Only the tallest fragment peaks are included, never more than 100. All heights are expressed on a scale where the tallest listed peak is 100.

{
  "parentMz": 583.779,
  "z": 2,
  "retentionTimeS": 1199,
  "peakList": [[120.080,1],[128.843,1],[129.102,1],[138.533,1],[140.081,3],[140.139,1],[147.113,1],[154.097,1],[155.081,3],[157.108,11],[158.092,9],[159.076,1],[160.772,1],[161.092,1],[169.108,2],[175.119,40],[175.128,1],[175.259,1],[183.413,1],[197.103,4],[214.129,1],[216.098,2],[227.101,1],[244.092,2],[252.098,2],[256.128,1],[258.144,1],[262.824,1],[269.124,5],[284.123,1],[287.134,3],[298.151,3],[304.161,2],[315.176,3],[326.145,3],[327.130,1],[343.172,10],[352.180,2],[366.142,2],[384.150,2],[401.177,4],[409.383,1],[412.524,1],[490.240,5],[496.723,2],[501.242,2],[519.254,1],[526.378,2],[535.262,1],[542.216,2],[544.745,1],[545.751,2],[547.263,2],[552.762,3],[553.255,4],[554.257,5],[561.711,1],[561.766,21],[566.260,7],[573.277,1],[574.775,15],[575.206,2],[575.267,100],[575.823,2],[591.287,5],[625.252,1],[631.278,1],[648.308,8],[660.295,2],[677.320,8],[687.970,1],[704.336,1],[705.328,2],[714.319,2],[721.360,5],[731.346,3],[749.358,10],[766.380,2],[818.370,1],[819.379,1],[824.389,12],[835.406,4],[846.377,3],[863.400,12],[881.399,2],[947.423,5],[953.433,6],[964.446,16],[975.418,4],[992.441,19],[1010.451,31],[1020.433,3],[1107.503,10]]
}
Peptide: RGEFTGTNER
Confidence: 99%
Could also be: -
Molecular formula: C47H75N17O18
Cleavages seen: 9 of 9
Neutral mass: 1165.543 Da
Fragment matches:
  120.080 immonium F
  157.108 y(1)-H2O
  158.092 y(1)-NH3
  159.076 int. TG
  175.119 y(1)
  197.103 b(2)-NH3
  214.129 b(2)
  216.098 int. TN
  244.092 int. NE
  287.134 y(2)-NH3
  304.161 y(2)
  315.176 a(3)
  326.145 b(3)-NH3
  343.172 b(3)
  401.177 y(3)-NH3
  490.240 b(4)
  496.723 b(9)^2
  501.242 y(4)-H2O
  519.254 y(4)
  573.277 b(5)-H2O
  574.775 precursor-H2O^2
  575.267 precursor-NH3^2
  591.287 b(5)
  631.278 b(6)-NH3
  648.308 b(6)
  660.295 y(6)-NH3
  677.320 y(6)
  721.360 a(7)
  731.346 b(7)-H2O
  749.358 b(7)
  824.389 y(7)
  835.406 a(8)
  846.377 b(8)-NH3
  863.400 b(8)
  953.433 y(8)
  964.446 a(9)
  975.418 b(9)-NH3
  992.441 b(9)
  1010.451 y(9)

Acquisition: Organism(s): Marchantia polymorpha. The protease used was trypsin. Acquisition: HCD on Orbitrap Exploris 480.